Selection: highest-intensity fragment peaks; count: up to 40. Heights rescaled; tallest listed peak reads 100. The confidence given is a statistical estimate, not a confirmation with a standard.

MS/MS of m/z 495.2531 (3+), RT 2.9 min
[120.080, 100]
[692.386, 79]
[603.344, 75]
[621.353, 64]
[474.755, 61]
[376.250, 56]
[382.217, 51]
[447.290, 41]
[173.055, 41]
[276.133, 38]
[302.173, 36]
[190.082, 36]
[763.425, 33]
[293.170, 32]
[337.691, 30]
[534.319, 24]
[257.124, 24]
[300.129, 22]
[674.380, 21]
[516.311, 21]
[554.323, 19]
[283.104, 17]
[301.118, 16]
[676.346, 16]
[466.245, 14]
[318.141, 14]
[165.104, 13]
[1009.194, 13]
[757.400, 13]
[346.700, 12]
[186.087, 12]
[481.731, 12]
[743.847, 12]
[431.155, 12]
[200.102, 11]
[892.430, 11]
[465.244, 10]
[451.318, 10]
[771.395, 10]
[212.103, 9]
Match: [+304.2071]-AASSAAQGAFQGN
Estimated confidence: confident
Modifications: a TMTpro tag on the N-terminus; Error: -0.9 ppm; Source protein: Secretory carrier-associated membrane protein 2 (SCAMP2, O15127); Measured neutral mass: 1482.737 Da; Order not shown by the fragments: Q7-F10, G12-N13
Explained peaks:
120.080	immonium F
173.055	y2-17
186.087	int(QG)
190.082	y2
200.102	int(AQ)
257.124	int(AQG)
276.133	int(FQ)
300.129	y3-18
301.118	y3-17
318.141	y3
376.250	b1
447.290	b2
516.311	b3-18
534.319	b3
603.344	b4-18
621.353	b4
674.380	b5-18
692.386	b5
763.425	b6

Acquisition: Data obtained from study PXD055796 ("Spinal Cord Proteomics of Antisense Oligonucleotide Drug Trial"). Biological source: Homo sapiens. Sample conditions: run type: fraction series; material: spinal cord tissue; extract: high-pH reversed-phase peptide fraction; fraction: 60. Protease used: trypsin. Instrument: Orbitrap Astral, HCD.